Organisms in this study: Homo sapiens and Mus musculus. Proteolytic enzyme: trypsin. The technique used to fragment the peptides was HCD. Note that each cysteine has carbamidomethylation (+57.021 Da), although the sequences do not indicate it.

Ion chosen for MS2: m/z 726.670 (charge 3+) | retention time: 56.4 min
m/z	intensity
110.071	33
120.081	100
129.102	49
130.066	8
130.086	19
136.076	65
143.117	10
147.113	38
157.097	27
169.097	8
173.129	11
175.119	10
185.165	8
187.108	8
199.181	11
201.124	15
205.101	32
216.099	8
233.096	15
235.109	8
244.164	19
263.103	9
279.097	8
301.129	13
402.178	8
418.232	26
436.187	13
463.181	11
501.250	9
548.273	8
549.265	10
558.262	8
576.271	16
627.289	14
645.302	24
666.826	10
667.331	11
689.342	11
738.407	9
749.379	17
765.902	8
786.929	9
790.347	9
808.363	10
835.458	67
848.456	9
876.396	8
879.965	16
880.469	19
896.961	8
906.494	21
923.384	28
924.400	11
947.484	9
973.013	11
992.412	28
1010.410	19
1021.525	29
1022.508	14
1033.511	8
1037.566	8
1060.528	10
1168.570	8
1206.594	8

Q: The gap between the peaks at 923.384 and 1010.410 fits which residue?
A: Gap 87.026: serine (S), residue mass 87.032.

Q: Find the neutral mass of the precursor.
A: By the relation M = (m/z − 1.00728) × 3, M is 2176.988 Da.

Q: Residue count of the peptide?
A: The peptide is 19 residues long.

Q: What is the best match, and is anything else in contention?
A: HYTVGSYDSFDAPSDYIIK
Probability correct: 0.99

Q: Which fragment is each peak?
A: immonium H (110.071), immonium F (120.081), y1-H2O+ (129.102), y1-NH3+ (130.086), immonium Y (136.076), y1+ (147.113), int(VG) (157.097), int(AP) (169.097), int(TV-CO) (173.129), int(TV) (201.124), int(SF) (235.109), int(FD) (263.103), int(YD) (279.097), b2+ (301.129), b3+ (402.178), y7++ (418.232), int(PSDY) (463.181), b4+ (501.250), b5+ (558.262), b6-H2O+ (627.289), b6+ (645.302), y6+ (738.407), b7-H2O+ (790.347), b7+ (808.363), y7+ (835.458), y8+ (906.494), b8+ (923.384), b9-H2O+ (992.412), b9+ (1010.410), y9+ (1021.525), y10+ (1168.570)

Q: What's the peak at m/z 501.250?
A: The peak at m/z 501.250 is the ion b4+, which here means the first 4 residues (HYTV), charge 1+.